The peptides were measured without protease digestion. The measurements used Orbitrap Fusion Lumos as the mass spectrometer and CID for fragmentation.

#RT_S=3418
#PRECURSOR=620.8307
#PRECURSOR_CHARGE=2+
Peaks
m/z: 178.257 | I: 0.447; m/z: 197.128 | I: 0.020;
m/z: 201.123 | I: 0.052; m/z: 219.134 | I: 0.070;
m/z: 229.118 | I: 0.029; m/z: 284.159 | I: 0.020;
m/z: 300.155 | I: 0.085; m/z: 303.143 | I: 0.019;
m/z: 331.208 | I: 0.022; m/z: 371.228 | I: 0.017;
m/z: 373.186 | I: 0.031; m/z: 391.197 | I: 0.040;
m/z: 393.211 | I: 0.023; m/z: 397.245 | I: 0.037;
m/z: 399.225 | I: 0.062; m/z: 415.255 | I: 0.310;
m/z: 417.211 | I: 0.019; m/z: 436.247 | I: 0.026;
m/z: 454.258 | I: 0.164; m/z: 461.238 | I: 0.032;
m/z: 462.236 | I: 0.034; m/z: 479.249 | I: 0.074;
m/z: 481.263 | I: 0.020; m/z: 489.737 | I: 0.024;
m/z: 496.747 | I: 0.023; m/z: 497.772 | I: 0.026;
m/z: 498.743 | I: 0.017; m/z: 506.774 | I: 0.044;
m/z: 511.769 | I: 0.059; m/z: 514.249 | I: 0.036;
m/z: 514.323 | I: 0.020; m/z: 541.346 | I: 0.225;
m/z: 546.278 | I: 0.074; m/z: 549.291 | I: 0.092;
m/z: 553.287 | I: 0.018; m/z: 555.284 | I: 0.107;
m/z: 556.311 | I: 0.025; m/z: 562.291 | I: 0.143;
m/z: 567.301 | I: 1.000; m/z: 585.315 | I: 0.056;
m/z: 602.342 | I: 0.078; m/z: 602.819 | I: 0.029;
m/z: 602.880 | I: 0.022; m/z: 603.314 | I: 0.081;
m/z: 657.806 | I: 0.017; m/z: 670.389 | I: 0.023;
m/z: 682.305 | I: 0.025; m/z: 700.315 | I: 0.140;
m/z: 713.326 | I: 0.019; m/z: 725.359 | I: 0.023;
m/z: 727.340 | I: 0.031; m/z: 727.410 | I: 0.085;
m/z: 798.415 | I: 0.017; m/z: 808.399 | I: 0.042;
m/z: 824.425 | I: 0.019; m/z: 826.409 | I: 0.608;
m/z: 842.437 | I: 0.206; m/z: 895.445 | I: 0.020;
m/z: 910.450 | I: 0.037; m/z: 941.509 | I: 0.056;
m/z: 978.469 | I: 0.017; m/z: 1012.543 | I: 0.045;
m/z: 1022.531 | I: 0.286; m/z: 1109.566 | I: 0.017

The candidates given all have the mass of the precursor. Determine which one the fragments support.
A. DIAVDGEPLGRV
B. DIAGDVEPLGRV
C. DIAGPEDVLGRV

A - DIAVDGEPLGRV. In terms of matched b and y ions, the counts are 15 for A, 11 for B and 8 for C.

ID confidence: high
Labelled peaks: 331.208: y3, 541.346: y5, 670.389: y6, 727.410: y7, 842.437: y8, 941.509: y9, 1012.543: y10, 506.774: y10 2+, 229.118: b2, 300.155: b3, 399.225: b4, 514.249: b5, 700.315: b7, 910.450: b9, 562.291: b11 2+, 824.425: y8-H2O, 497.772: y10-H2O 2+, 682.305: b7-H2O, 553.287: b11-H2O 2+, 201.123: a2, 371.228: a4